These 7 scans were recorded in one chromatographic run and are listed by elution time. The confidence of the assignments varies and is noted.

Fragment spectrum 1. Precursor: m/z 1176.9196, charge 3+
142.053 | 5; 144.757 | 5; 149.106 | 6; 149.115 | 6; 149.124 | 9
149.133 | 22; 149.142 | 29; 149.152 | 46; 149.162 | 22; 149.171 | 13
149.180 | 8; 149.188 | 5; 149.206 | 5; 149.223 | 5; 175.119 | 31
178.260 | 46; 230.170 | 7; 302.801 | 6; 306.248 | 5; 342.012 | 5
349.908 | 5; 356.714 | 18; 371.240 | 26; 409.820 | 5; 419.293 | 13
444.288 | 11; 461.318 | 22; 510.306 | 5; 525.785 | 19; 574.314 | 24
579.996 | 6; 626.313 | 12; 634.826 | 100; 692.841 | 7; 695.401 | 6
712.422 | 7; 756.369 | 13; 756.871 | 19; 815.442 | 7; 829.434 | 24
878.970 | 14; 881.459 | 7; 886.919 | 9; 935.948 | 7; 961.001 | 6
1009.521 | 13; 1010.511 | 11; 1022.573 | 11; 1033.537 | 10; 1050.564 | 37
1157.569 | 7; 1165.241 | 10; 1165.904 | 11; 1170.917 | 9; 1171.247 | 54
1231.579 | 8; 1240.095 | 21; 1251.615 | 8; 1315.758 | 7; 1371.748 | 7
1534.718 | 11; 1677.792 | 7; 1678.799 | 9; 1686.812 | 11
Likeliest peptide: [TMTpro]-RPQYSNPPVQGEVMEGADNQGAGEQGRPVR picked at isotope +1 (prob. 90%)
Molecular formula: C141[13C]7H236N46[15N]2O50S | Monoisotopic mass: 3526.7296 Da | Bond coverage: 11 of 29 | Neutral mass: 3527.737 Da (M+1 peak)
What each peak is: 634.83 is y_12(2+), 1171.25 is precursor-NH3(3+) 13C, 1050.56 is b_6, 175.12 is y_1, 371.24 is y_3, 829.43 is b_12(2+), 574.31 is b_7(2+), 461.32 is b_1, 525.79 is b_6(2+), 756.87 is y_15(2+) 13C, 356.71 is y_6(2+), 878.97 is b_13(2+), 756.37 is y_15(2+), 1009.52 is y_10-NH3, 626.31 is y_12-NH3(2+), 1022.57 is a_6, 1033.54 is b_6-NH3, 1170.92 is precursor-NH3(3+), 1251.62 is b_20(2+), 712.42 is y_6, 935.95 is y_18(2+), 881.46 is y_8-NH3, 695.40 is y_6-NH3

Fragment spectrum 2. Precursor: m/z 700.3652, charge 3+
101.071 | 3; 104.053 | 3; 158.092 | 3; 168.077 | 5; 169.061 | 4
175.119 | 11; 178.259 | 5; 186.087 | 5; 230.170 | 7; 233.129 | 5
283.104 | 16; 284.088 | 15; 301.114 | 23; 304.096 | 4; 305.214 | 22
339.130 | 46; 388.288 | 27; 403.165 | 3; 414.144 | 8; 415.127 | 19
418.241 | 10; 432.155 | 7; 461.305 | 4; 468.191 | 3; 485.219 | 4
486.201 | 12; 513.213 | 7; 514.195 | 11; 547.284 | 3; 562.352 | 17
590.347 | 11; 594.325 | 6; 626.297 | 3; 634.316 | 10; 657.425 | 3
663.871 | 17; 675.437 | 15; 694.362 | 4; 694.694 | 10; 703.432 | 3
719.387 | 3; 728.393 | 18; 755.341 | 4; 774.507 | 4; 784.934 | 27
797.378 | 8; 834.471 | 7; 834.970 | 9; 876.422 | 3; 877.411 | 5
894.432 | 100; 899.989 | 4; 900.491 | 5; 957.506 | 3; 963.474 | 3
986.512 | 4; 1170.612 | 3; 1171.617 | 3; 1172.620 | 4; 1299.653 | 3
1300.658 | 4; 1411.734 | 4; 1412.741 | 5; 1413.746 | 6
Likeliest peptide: QGDMVLEK[TMTpro]PYSEATAR (prob. 99%)
Molecular formula: C84[13C]7H148N22[15N]2O30S | Monoisotopic mass: 2098.0689 Da | Bond coverage: 12 of 15 | Neutral mass: 2098.074 Da
What each peak is: 894.43 is y_8, 784.93 is y_11(2+), 301.11 is b_3, 305.21 is whole tag, 415.13 is b_4-NH3, 728.39 is y_10(2+), 663.87 is y_9(2+), 562.35 is internal EK[TMTpro], 283.10 is b_3-H2O, 284.09 is b_3-NH3, 675.44 is internal LEK[TMTpro], 514.20 is b_5-NH3, 175.12 is y_1, 418.24 is y_4, 694.69 is precursor-NH3(3+), 634.32 is y_6, 834.97 is y_12(2+) 13C, 797.38 is y_7, 414.14 is b_4-H2O, 834.47 is y_12(2+), 513.21 is b_5-H2O, 432.16 is b_4, 594.33 is b_8-H2O(2+), 900.49 is y_13(2+) 13C, 186.09 is b_2, 877.41 is y_8-NH3, 168.08 is b_2-H2O, 755.34 is b_7-H2O, 899.99 is y_13(2+), 694.36 is precursor-H2O(3+), 169.06 is b_2-NH3, 304.10 is internal GDM, 774.51 is internal VLEK[TMTpro], 957.51 is y_14(2+), 101.07 is a_1, 158.09 is a_2, 547.28 is y_5, 876.42 is y_8-H2O, 403.17 is internal GDMV, 719.39 is y_10-H2O(2+), 657.43 is internal LEK[TMTpro]-H2O, 104.05 is imm. M, 626.30 is b_6-H2O

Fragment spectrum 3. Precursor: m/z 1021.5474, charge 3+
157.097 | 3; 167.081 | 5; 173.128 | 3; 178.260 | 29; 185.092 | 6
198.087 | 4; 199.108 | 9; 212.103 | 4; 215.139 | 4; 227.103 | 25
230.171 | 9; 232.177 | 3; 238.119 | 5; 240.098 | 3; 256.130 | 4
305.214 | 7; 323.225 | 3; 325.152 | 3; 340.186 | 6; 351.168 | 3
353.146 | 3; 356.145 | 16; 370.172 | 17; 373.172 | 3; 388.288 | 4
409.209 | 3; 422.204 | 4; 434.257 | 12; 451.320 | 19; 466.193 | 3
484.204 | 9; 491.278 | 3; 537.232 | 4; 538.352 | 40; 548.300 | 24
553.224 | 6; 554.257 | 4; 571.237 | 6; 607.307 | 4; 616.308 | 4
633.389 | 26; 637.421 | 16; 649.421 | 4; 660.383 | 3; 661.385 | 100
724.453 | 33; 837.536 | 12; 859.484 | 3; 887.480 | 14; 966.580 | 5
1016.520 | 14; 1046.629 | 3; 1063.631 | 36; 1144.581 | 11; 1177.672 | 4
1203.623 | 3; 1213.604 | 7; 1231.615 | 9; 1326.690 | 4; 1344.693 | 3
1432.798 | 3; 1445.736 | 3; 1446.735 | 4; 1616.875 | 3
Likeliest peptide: [TMTpro]-EGGLPEEQSLTPSPSANPEISVSK[TMTpro] picked at isotope +1 (prob. 99%)
Molecular formula: C120[13C]14H219N29[15N]4O47 | Monoisotopic mass: 3060.6112 Da | Bond coverage: 19 of 23 | Neutral mass: 3061.620 Da (M+1 peak)
What each peak is: 661.39 is b_4, 538.35 is y_2, 1063.63 is y_7, 724.45 is y_4, 633.39 is a_4, 227.10 is internal PE, 548.30 is b_3, 451.32 is y_1, 370.17 is internal PSAN, 356.15 is internal PEE, 637.42 is y_3, 1016.52 is b_7, 887.48 is b_6, 434.26 is b_1, 837.54 is y_5, 1144.58 is b_8, 199.11 is internal TP, 484.20 is internal PEEQ, 1231.62 is b_9, 1213.60 is b_9-H2O, 305.21 is whole tag, 185.09 is internal PS, 340.19 is internal LPE, 571.24 is internal PEEQS, 238.12 is internal PSA-H2O, 167.08 is internal PS-H2O, 966.58 is y_6, 1177.67 is y_8, 212.10 is internal NP, 256.13 is internal PSA, 554.26 is internal PSPSAN, 215.14 is internal LT, 1326.69 is b_10-H2O, 1446.74 is b_11 13C, 1432.80 is y_11, 157.10 is internal PS-CO, 1616.88 is y_13, 491.28 is b_2, 1445.74 is b_11, 859.48 is a_6, 1203.62 is a_9, 1344.69 is b_10

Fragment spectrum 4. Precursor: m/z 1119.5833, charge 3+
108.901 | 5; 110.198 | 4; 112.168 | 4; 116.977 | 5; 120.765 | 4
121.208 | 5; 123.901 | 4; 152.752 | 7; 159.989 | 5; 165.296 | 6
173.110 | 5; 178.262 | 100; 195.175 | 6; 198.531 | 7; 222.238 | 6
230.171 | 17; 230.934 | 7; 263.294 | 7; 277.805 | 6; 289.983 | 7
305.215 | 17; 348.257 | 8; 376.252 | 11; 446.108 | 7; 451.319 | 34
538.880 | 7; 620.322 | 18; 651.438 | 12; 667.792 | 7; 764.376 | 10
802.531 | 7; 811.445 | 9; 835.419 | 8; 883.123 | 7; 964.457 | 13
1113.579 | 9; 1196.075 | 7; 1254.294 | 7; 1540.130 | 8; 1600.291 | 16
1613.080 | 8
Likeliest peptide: [TMTpro]-AEDSGAEQLASEIEPSREESWVSIK[TMTpro] picked at isotope +1 (prob. 90%)
Molecular formula: C132[13C]14H233N33[15N]4O52 | Monoisotopic mass: 3354.7076 Da | Bond coverage: 8 of 24 | Neutral mass: 3355.728 Da (M+1 peak)
What each peak is: 451.32 is y_1, 620.32 is b_3, 305.22 is whole tag, 964.46 is b_7, 651.44 is y_3, 376.25 is b_1, 764.38 is b_5, 811.45 is y_11(2+), 1113.58 is precursor-NH3(3+), 835.42 is b_6, 348.26 is a_1

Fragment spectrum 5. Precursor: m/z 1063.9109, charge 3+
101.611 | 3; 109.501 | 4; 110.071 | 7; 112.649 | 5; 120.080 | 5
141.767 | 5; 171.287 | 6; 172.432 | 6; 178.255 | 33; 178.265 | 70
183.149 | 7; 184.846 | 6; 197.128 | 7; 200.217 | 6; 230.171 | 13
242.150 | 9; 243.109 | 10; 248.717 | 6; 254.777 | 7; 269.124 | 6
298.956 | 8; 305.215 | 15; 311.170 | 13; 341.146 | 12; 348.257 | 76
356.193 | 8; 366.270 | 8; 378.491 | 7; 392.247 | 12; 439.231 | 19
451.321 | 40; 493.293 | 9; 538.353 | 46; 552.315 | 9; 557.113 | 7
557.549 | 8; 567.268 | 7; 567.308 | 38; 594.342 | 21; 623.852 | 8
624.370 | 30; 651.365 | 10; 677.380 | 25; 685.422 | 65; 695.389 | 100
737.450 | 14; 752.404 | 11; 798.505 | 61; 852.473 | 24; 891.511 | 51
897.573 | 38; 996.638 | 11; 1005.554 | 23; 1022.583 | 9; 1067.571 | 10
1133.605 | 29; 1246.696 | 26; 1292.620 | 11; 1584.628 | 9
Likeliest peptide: [TMTpro]-STTTPVNQIQETISNNC[Carbamidomethyl]VVIFSK[TMTpro] picked at isotope +1 (prob. 95%)
Molecular formula: C126[13C]14H232N32[15N]4O45S | Monoisotopic mass: 3187.7044 Da | Bond coverage: 14 of 22 | Neutral mass: 3188.711 Da (M+1 peak)
What each peak is: 695.39 is b_4, 685.42 is y_3, 798.51 is y_4, 891.51 is b_6, 538.35 is y_2, 451.32 is y_1, 897.57 is y_5, 1133.61 is b_8, 1246.70 is b_9, 677.38 is b_4-H2O, 1005.55 is b_7, 594.34 is b_3, 439.23 is internal PVNQ, 305.22 is whole tag, 311.17 is internal PVN, 392.25 is b_1, 996.64 is y_6, 243.11 is internal NQ, 242.15 is internal QI, 552.32 is internal PVNQI, 493.29 is b_2, 356.19 is internal NQI, 197.13 is internal PV, 120.08 is imm. F

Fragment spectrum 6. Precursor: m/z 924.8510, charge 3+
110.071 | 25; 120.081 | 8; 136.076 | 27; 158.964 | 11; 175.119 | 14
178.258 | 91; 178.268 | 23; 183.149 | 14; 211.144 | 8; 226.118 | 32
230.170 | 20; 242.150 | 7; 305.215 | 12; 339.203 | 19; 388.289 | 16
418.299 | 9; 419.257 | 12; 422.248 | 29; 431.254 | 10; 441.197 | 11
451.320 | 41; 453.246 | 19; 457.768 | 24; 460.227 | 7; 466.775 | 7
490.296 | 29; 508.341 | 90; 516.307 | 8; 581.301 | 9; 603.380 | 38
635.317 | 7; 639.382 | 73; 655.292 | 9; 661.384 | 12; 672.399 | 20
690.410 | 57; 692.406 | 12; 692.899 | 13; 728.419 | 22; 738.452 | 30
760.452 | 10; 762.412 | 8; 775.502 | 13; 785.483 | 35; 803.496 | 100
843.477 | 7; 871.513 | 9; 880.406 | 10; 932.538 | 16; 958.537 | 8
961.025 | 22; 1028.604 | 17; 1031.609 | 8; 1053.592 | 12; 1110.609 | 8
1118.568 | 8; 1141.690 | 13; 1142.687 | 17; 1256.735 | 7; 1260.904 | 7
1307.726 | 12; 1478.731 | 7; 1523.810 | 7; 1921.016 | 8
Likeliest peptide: [TMTpro]-NAISLPQLNQATYDSLVMGK[TMTpro] picked at isotope +1 (prob. 95%)
Molecular formula: C110[13C]14H205N27[15N]4O37S | Monoisotopic mass: 2770.5184 Da | Bond coverage: 12 of 19 | Neutral mass: 2771.531 Da (M+1 peak)
What each peak is: 803.50 is b_5, 508.34 is y_2, 639.38 is y_3, 690.41 is b_4, 451.32 is y_1, 603.38 is b_3, 785.48 is b_5-H2O, 226.12 is internal PQ, 738.45 is y_4, 490.30 is b_2, 136.08 is imm. Y, 672.40 is b_4-H2O, 453.25 is internal PQLN, 339.20 is internal LPQ, 1142.69 is b_8 13C, 1028.60 is b_7, 183.15 is internal LP-CO, 775.50 is a_5, 1141.69 is b_8, 305.22 is whole tag, 1053.59 is y_7, 419.26 is b_1, 581.30 is internal PQLNQ, 211.14 is internal LP, 242.15 is internal QL

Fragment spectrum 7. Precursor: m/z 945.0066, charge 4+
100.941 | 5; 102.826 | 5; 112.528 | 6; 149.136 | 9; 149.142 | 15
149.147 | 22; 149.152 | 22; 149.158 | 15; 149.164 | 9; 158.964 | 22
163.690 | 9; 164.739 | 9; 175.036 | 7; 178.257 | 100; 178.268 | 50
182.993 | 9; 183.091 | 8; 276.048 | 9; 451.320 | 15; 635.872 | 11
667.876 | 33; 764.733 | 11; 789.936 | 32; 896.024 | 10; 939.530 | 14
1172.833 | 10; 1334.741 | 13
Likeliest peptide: [TMTpro]-RVSM[Oxidation]ELGGLAPFIVFDSANVDQAVAGAMASK[TMTpro] picked at isotope +1 (prob. 50%); or [TMTpro]-RVSM[Oxidation]ELGGLAPFIVFDSAN[Deamidated]VDQAVAGAMASK[TMTpro] (prob. 5%); or something unlisted (prob. 45%)
Neutral mass: 3775.997 Da (M+1 peak)
What each peak is (best match): 667.88 is b_10(2+), 789.94 is b_12(2+), 451.32 is y_1, 939.53 is y_7, 1334.74 is b_10, 896.02 is b_14(2+)

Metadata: Sample from Mus musculus. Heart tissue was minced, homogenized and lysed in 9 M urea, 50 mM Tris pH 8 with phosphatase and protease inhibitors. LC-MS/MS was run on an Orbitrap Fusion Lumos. Recorded for this sample: material: heart. The proteins were cleaved with trypsin. How were the spectra acquired? On Orbitrap Fusion Lumos, using HCD.